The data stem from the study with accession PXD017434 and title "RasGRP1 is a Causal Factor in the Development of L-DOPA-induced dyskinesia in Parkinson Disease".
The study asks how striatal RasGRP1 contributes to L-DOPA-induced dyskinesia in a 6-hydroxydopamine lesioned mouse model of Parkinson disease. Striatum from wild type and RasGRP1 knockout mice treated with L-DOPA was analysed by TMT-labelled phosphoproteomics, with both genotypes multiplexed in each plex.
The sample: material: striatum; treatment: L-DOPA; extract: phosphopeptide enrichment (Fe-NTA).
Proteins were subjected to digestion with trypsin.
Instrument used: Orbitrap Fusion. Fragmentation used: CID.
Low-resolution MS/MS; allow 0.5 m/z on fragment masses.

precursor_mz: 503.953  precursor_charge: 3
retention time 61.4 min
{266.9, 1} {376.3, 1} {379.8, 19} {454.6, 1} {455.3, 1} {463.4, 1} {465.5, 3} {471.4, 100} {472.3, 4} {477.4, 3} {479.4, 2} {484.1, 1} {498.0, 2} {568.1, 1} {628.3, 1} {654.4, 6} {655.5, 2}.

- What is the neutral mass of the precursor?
  Applying (m/z − 1.00728) × 3 yields 1508.837 Da.

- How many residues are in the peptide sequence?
  The peptide has 8 residues.

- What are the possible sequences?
  1) [+229.1629]-IIES[+79.9663]PERK[+229.1629], 98%

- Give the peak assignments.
  y4++ at 379.8, precursor-H3PO4+++ at 471.4, precursor-H2O+++ at 498.0, b4-H3PO4 at 654.4, b4-H3PO4 isotope at 655.5

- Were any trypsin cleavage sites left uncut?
  1, after R7.

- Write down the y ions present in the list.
  y4.

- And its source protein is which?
  Disks large-associated protein 2 (Dlgap2, Q8BJ42), residues 980 to 987.